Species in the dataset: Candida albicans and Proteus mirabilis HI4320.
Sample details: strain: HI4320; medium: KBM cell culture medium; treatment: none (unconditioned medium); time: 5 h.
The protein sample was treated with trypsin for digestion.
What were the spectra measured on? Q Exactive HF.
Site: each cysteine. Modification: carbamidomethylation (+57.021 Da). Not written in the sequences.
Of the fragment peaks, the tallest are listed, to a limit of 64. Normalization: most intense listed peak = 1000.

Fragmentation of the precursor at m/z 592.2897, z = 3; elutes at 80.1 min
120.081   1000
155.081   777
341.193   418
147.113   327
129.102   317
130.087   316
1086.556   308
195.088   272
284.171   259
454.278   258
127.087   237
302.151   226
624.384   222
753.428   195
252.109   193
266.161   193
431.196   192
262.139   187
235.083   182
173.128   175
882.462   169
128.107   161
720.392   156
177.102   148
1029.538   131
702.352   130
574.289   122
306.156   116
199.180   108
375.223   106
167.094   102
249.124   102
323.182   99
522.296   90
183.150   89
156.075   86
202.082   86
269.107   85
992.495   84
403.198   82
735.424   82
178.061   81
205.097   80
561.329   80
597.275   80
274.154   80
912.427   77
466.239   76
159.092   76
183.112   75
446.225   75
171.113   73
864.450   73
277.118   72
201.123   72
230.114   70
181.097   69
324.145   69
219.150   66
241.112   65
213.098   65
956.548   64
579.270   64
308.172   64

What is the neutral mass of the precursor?
1773.847 Da. Working: subtract the proton mass 1.00728 from the m/z, then multiply by 3.

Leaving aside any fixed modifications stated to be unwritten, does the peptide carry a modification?
No.

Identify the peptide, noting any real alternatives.
VTQMHWGGGTPTFLDK
Estimated probability: 0.99

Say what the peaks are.
120.081 → imm. F
129.102 → y1-H2O+
130.087 → y1-NH3+
147.113 → y1+
159.092 → imm. W
173.128 → a2+
183.112 → b2-H2O+
201.123 → b2+
262.139 → y2+
375.223 → y3+
522.296 → y4+
574.289 → int PTFLD
579.270 → b5-H2O+
597.275 → b5+
720.392 → y6+
992.495 → y10+

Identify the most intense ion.
The signal at m/z 120.081 is annotated imm. F: the immonium ion of phenylalanine.

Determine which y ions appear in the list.
y1, y2, y3, y4, y6 and y10.

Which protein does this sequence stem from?
Coproporphyrinogen-III oxidase (hemN, B4EZI7, Proteus mirabilis), residues 105 to 120.